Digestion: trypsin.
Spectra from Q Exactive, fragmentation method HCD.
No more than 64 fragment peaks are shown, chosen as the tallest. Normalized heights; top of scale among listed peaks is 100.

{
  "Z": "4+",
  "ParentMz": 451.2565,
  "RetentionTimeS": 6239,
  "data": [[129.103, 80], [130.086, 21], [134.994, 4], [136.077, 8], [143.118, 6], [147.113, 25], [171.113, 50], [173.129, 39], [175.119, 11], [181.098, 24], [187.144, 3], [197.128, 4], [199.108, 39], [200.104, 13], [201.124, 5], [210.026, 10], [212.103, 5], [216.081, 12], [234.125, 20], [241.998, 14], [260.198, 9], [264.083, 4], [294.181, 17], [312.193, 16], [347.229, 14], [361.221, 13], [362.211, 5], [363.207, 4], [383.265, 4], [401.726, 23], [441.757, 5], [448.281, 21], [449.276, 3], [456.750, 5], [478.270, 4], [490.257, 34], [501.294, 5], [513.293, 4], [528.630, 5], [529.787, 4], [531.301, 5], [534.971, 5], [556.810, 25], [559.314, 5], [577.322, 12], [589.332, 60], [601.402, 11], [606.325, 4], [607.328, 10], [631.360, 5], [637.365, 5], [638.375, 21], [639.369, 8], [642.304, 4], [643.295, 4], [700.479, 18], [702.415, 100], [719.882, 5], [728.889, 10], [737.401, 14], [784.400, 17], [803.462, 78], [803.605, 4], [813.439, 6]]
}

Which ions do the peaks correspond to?
147.113: y1+
260.198: y2+
347.229: y3+
448.281: y4+
577.322: y5+
531.301: y9++
631.360: y11++
737.401: y13++
201.124: b2+
556.810: b10++
129.103: y1-H2O+
130.086: y1-NH3+
559.314: y5-H2O+
728.889: y13-NH3++
312.193: b3-NH3+
362.211: b7-H2O++
719.882: b13-NH3++
173.129: a2+

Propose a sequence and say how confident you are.
1. SLKPDSIRSQLETSLK, 0.99

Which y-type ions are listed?
y1, y2, y3, y4, y5, y9, y11 and y13.